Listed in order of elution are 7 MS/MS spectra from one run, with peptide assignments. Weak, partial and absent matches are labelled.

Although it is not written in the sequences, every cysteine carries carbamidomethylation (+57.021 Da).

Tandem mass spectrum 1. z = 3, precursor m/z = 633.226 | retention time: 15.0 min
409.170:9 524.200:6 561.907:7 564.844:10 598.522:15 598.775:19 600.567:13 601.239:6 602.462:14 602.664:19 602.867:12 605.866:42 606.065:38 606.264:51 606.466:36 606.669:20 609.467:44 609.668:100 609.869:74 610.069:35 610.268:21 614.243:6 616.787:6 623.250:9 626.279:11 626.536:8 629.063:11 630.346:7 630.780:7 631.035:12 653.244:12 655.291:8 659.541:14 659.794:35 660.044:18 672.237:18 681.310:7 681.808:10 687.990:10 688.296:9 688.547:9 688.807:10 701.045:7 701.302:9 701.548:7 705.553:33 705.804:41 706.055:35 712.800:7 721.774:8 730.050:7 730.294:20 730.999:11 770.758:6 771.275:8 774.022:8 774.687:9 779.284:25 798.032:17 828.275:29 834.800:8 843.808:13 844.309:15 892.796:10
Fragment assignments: {"y7": 844.309, "y13 2+": 770.758, "y14 2+": 828.275, "y15 2+": 892.796, "y12-H3PO4 2+": 672.237, "y13-H3PO4 2+": 721.774, "y14-H3PO4 2+": 779.284, "y15-H3PO4 2+": 843.808, "prec-H3PO4 3+": 600.567}
Potential peptides:
1. IEDVGS(+79.97)DEEDDS(+79.97)GKDK - fairly confident, 90%

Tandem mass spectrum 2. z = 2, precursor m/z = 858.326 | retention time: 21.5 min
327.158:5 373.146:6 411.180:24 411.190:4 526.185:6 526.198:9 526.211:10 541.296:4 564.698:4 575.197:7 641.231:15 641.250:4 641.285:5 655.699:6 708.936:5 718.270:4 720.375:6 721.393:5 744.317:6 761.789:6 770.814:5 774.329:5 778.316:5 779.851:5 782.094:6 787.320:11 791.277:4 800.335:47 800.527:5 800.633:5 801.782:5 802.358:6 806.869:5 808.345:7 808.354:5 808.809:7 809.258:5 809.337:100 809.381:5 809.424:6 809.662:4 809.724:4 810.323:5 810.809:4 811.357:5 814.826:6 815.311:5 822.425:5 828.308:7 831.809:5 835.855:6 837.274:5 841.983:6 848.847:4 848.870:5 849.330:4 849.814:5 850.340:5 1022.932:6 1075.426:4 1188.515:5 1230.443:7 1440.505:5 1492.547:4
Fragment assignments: {"y9": 1075.426, "b3": 411.180, "b4": 526.211, "b5": 641.231, "b12": 1440.505, "prec-H3PO4 2+": 809.337, "prec-H2O 2+": 849.330, "prec-NH3 2+": 849.814}
Potential peptides:
1. SHWDDSTS(+79.97)DSELEK - doubtful, 30%
2. SHWDDS(+79.97)TSDSELEK - doubtful, 25%
3. SHWDDSTSDS(+79.97)ELEK - doubtful, 20%
4. SHWDDST(+79.97)SDSELEK - doubtful, 10%
The fragments leave the site open.

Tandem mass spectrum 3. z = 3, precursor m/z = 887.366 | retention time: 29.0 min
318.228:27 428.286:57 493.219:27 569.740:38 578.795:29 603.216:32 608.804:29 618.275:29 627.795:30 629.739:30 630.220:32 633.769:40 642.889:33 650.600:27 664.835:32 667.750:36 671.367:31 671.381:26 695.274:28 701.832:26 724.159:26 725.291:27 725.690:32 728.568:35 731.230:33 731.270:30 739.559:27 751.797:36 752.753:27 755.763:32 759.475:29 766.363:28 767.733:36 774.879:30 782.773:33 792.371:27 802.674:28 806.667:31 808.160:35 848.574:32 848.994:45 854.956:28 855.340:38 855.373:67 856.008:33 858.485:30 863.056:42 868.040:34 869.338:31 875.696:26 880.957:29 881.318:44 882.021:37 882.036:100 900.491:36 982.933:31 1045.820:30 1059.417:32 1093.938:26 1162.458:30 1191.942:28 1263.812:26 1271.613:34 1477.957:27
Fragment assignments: {"y4": 428.286, "y6": 671.367, "y10 2+": 578.795, "y11": 1271.613, "y12 2+": 701.832, "b11 2+": 629.739, "b13 2+": 752.753, "b15 2+": 881.318, "y11-NH3 2+": 627.795, "y14-H2O 2+": 792.371}
Potential peptides:
1. EKSS(+79.97)DDTTDAQMDEQDLNEPLAK - tentative, 40%
2. EKS(+79.97)SDDTTDAQMDEQDLNEPLAK - doubtful, 35%
3. EKSSDDT(+79.97)TDAQMDEQDLNEPLAK - doubtful, 10%
4. EKSSDDTT(+79.97)DAQMDEQDLNEPLAK - doubtful, 5%
The fragments leave the site open.

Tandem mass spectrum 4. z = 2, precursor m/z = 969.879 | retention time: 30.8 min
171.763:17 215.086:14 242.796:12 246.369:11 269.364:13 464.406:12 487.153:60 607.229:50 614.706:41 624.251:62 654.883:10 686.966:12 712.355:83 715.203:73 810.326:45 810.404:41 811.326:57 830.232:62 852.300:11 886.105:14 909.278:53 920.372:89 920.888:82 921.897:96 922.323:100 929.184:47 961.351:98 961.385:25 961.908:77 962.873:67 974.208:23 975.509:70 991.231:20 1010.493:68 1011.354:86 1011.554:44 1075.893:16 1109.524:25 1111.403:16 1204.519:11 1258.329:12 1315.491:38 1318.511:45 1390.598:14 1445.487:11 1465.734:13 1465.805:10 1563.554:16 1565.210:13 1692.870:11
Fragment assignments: {"y5": 624.251, "y6": 810.326, "y9": 1109.524, "b5": 715.203, "b6": 830.232, "b10": 1315.491, "y5-NH3": 607.229, "y6-H3PO4": 712.355, "b9-H2O": 1111.403, "prec-H3PO4 2+": 920.888, "prec-NH3 2+": 961.351}
Potential peptides:
1. NQY(+79.97)DNDVTVWS(+79.97)PQGR - fairly confident, 90%

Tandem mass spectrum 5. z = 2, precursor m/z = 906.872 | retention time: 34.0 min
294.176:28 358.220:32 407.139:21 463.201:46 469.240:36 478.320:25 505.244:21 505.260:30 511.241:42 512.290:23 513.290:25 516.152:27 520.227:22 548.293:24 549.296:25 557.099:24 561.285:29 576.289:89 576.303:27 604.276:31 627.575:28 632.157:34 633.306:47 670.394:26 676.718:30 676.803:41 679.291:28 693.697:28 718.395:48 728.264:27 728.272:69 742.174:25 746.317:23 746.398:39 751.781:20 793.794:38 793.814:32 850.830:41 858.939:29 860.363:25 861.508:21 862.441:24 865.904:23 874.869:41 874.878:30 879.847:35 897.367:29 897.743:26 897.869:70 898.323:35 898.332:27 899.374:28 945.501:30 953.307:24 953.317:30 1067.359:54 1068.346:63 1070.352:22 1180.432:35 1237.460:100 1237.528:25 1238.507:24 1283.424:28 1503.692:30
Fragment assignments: {"y8": 1067.359, "y9": 1180.432, "y10": 1237.460, "y12 2+": 728.264, "y13 2+": 793.794, "b3": 358.220, "b4": 505.244, "b5": 576.289, "b6": 633.306, "b7": 746.398, "b5-CH4SO": 512.290, "a5": 548.293, "prec-CH4SO 2+": 874.878, "prec-H2O 2+": 897.869, "int MM(+15.99)AG": 407.139}
Potential peptides:
1. LLMM(+15.99)AGIDDCY(+79.97)TSAR - leaning, 80%
2. LLMM(+15.99)AGIDDCYTS(+79.97)AR - doubtful, 5%
The fragments leave the site open.

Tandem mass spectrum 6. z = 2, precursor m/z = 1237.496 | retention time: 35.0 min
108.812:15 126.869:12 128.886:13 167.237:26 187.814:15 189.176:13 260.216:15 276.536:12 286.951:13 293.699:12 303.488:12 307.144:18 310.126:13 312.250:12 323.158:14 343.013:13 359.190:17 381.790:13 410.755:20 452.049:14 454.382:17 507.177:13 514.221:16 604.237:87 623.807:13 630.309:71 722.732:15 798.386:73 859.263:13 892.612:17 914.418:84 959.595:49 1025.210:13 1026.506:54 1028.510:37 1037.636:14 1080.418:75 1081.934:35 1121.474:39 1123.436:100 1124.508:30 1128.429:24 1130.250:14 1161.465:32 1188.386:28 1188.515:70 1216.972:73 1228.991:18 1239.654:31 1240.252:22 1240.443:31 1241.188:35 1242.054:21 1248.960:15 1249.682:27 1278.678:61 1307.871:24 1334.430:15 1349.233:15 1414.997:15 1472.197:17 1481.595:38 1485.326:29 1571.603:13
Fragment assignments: {"y4": 604.237, "y10": 1188.386, "y19 2+": 1123.436, "b7": 798.386, "b9": 1026.506, "y11-NH3": 1334.430, "prec-H3PO4 2+": 1188.515, "prec-NH3 2+": 1228.991}
Potential peptides:
1. IDFVAHDDIPYSSAGS(+79.97)DDVY(+79.97)K - doubtful, 25%
2. IDFVAHDDIPY(+79.97)SSAGSDDVY(+79.97)K - doubtful, 25%
3. IDFVAHDDIPYSS(+79.97)AGSDDVY(+79.97)K - doubtful, 25%
4. IDFVAHDDIPYS(+79.97)SAGSDDVY(+79.97)K - doubtful, 15%
The fragments leave the site open.

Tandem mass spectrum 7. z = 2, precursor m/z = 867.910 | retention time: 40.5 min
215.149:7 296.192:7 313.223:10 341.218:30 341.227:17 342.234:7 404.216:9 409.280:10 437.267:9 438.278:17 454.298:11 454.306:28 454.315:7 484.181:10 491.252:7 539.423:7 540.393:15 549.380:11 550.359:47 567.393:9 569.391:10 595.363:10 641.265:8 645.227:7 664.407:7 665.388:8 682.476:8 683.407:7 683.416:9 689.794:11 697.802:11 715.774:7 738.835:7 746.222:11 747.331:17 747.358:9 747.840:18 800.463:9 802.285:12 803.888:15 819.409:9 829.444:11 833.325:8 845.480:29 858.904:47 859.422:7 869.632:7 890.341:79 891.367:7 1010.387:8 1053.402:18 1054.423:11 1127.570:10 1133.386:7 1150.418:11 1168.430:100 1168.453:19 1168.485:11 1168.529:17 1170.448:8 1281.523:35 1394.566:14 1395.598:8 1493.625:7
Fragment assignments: {"y6": 833.325, "y7": 890.341, "y8": 1053.402, "y9": 1168.430, "y10": 1281.523, "y10 2+": 641.265, "y11 2+": 697.802, "y12 2+": 747.331, "y13 2+": 803.888, "b3": 341.218, "b4": 454.306, "b5": 567.393, "b7": 845.480, "y9-H2O": 1150.418, "y12-NH3 2+": 738.835, "b4-NH3": 437.267, "b5-H2O": 549.380, "b5-NH3": 550.359, "b6-H2O": 664.407, "b6-NH3": 665.388, "b10-H2O": 1127.570, "a3": 313.223, "prec-H2O 2+": 858.904}
Potential peptides:
1. QLVLIDYGDQY(+79.97)TAR - confident, 99%

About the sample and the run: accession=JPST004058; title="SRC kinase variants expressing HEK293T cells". The biological source of the sample is Homo sapiens. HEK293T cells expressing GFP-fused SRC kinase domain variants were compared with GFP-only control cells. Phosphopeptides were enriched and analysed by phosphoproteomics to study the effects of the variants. The digestion used trypsin.